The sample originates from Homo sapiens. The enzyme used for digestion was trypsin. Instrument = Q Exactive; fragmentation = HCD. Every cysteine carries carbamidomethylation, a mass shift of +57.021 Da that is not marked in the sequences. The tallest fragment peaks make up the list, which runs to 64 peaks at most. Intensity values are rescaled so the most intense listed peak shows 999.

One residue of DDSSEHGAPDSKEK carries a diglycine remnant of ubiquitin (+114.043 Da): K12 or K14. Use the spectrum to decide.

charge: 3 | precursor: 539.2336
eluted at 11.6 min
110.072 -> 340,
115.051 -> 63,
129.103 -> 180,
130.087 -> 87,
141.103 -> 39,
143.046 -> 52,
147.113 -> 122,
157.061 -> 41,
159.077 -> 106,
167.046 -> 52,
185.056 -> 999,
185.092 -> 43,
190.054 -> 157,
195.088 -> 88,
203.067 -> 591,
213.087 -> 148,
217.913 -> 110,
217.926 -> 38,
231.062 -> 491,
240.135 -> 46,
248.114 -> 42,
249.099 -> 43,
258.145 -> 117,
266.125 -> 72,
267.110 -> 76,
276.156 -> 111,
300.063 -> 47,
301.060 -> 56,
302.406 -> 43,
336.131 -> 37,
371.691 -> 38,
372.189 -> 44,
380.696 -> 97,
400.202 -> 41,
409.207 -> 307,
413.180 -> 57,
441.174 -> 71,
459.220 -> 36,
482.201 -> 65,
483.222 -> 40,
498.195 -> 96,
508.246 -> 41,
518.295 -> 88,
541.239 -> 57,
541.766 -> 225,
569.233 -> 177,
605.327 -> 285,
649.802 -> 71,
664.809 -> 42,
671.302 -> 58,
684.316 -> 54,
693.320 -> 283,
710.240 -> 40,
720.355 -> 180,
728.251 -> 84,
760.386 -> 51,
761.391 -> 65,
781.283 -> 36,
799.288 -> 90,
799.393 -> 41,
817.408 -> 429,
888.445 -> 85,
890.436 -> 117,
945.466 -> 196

The fragment evidence, y1 at 147.113 and y2 at 276.156, agrees with K12 but not with K14. The modification is located at K12, i.e. DDSSEHGAPDSK[GG]EK.

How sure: 99%
Peak labels:
110.072: Imm-H
129.103: y1-H2O
130.087: y1-NH3
147.113: y1
185.092: internal-PD-CO
195.088: internal-HG
203.067: a2
213.087: internal-PD
231.062: b2
249.099: internal-EH-H2O
258.145: y2-H2O
266.125: internal-HGA
267.110: internal-EH
276.156: y2
372.189: internal-K[GG]E
400.202: y6-H2O²⁺
409.207: y6²⁺
441.174: internal-SSEH
459.220: internal-SK[GG]E
518.295: y3
541.766: y9²⁺
605.327: y4
649.802: y11²⁺
671.302: internal-PDSK[GG]E
684.316: y12-H2O²⁺
693.320: y12²⁺
710.240: b7-H2O
720.355: y5
728.251: b7
781.283: b8-H2O
799.288: b8
799.393: y6-H2O
817.408: y6
888.445: y7
945.466: y8